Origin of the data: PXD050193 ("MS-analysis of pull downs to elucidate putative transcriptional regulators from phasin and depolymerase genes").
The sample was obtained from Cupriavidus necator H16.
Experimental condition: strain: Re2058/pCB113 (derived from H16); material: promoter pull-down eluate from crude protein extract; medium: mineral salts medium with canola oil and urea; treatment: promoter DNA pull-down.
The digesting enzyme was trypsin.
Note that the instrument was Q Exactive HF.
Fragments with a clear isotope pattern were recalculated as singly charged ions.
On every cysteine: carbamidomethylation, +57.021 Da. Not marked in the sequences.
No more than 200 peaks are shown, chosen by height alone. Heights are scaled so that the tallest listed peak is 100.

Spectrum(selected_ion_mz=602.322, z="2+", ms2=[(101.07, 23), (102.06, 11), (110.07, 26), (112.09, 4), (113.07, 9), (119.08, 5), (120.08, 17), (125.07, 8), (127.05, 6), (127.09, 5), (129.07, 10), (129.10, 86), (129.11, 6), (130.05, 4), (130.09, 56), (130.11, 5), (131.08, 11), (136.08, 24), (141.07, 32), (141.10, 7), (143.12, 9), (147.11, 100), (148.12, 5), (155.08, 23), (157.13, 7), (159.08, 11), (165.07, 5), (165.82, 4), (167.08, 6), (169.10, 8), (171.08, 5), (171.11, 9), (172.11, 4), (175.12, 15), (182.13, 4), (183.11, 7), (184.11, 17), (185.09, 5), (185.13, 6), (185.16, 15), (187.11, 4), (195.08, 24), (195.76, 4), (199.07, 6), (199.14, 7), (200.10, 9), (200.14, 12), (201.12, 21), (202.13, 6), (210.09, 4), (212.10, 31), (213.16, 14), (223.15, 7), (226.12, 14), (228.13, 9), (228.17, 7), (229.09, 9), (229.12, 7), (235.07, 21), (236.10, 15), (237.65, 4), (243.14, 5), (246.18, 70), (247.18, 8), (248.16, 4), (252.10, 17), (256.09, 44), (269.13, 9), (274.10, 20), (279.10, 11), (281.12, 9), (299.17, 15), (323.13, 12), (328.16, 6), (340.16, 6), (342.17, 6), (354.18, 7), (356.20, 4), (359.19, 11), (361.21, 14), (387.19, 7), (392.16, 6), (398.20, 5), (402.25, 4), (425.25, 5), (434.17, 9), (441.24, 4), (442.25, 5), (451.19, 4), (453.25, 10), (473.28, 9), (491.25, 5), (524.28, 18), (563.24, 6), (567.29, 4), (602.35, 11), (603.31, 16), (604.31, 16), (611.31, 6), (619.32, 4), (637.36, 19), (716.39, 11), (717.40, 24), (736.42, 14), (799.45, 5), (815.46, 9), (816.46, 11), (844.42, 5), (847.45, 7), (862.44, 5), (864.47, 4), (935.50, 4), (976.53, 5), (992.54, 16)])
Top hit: NPGAQVIYDVK
Estimated confidence: 99%
Modified residues: none
Elemental formula: C54H86N14O17
Theoretical neutral mass: 1202.6295 Da
Explained intensity: 44%
Bond coverage: 9 of 10
Neutral mass: 1202.629 Da
Order taken from the database: N1-P2
Peaks accounted for:
  147.11 y1
  246.18 y2
  361.21 y3
  524.28 y4
  637.36 y5
  736.42 y6
  992.54 y9
  212.10 b2
  269.13 b3
  340.16 b4
  567.29 b6
  129.10 y1-18
  130.09 y1-17
  228.17 y2-18
  847.45 y7-17
  195.08 b2-17
  252.10 b3-17
  323.13 b4-17
  451.19 b5-17
  184.11 a2
  226.12 internal PGA
  354.18 internal PGAQ
  453.25 internal PGAQV
  491.25 internal VIYD
  101.07 imm(Q)
  136.08 imm(Y)
  148.12 y1 13C
  247.18 y2 13C